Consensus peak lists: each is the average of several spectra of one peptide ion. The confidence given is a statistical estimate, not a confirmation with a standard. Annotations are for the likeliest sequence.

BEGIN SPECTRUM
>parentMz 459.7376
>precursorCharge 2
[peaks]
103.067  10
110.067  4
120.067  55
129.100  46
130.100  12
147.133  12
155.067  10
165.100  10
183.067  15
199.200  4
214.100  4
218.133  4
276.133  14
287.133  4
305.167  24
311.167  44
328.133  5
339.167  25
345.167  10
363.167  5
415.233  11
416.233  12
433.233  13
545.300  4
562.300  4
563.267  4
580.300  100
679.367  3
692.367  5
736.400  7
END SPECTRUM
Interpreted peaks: 433.23 y4, 580.30 y5, 679.37 y6, 129.10 y1-H2O, 563.27 y5-NH3, 287.13 internal QSA, 363.17 internal FQS
Best candidate: Q(-17.03)AGVFQSAK
Confidence in the match: very high, 99%
Close rivals: none
Monoisotopic mass: 917.4607 Da
Intensity explained: 36%
Cleavages seen: 3 of 8
Order not shown by the fragments: Q1-G3, Q6-K9

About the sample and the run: Material from Rattus norvegicus was analysed. Which fragmentation method? CID.